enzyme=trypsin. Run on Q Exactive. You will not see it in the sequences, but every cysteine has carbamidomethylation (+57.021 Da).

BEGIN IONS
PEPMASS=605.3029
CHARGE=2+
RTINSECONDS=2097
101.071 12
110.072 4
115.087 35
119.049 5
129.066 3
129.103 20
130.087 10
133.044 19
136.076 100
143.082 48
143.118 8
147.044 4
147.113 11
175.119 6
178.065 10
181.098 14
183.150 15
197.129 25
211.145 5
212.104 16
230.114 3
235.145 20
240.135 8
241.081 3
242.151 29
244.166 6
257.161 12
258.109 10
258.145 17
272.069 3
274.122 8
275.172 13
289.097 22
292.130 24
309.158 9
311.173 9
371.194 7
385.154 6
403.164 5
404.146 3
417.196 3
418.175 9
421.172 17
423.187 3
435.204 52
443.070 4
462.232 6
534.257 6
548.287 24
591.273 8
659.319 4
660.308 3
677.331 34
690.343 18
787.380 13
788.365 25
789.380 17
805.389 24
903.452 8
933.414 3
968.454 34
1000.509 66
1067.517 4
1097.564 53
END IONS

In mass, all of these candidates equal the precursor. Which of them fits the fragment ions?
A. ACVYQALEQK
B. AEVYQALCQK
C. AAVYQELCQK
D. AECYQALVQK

(C)
b and y ions matched to peaks: 2 for A, 5 for B, 10 for C and 2 for D.

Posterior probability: 0.99
Peaks accounted for: imm. Q (101.071); a2 (115.087); y1-H2O (129.103); y1-NH3 (130.087); imm. C(cam) (133.044); imm. Y (136.076); b2 (143.082); y1 (147.113); internal QE-CO (230.114); b3 (242.151); y2-H2O (257.161); internal QE (258.109); y2-NH3 (258.145); internal LC (274.122); y2 (275.172); internal CQ (289.097); internal YQ (292.130); internal QEL (371.194); internal ELC-H2O (385.154); internal ELC (403.164); y3-H2O (417.196); y3-NH3 (418.175); internal YQE (421.172); y3 (435.204); internal YQEL (534.257); y4 (548.287); y5-H2O (659.319); y5-NH3 (660.308); y5 (677.331); y6-H2O (787.380); y6-NH3 (788.365); y6 (805.389); y7 (968.454); y8 (1067.517)
Another precursor seems to contribute: LPPNVVEESAR [z=2] - y1 (175.119); b2 (211.145); y4 (462.232); y5 (591.273); y6 (690.343); y8 (903.452); y9 (1000.509); y10 (1097.564)